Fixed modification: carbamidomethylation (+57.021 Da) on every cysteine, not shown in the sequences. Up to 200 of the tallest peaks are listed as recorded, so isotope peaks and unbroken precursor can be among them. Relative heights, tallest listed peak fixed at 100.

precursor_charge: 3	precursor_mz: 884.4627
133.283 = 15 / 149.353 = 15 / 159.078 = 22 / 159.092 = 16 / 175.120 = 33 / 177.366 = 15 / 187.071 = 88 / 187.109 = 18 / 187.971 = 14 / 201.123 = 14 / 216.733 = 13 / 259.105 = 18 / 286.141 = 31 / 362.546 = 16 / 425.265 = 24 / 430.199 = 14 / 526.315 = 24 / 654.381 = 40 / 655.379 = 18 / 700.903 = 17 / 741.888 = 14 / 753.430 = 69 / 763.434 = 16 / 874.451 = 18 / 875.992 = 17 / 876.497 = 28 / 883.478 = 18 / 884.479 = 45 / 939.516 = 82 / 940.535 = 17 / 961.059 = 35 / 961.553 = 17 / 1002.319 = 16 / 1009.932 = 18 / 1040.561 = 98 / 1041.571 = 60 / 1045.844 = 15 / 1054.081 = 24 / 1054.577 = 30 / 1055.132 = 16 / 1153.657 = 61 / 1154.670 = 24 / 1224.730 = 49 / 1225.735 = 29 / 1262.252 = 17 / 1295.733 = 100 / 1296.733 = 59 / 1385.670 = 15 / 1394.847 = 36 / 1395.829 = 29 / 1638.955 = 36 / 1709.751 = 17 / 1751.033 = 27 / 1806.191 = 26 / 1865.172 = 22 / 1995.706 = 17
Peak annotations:
175.120: y1
425.265: y3
526.315: y4
654.381: y5
753.430: y6
939.516: y7
1040.561: y8
1153.657: y9
1295.733: y11
875.992: y15(2+)
961.059: y17(2+)
1054.081: y18(2+)
187.071: b2
286.141: b3
430.199: b5
159.078: a2
187.109: internal VS
259.105: internal SGN
159.092: Imm-W
655.379: y5 iso1
876.497: y15(2+) iso1
961.553: y17(2+) iso1
1041.571: y8 iso1
1054.577: y18(2+) iso1
1154.670: y9 iso1
1296.733: y11 iso1
ID: GEVSGNWGLLDQVAALTWVQTHIR isolated at M+1, probability 90%
Modifications: none
Intensity explained: 62%
Cleavages seen: 15 of 23
Species: Homo sapiens

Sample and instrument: The sample derives from Homo sapiens. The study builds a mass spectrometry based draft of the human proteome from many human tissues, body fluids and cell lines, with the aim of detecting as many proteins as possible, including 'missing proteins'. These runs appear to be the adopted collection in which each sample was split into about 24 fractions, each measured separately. Which fragmentation method? HCD.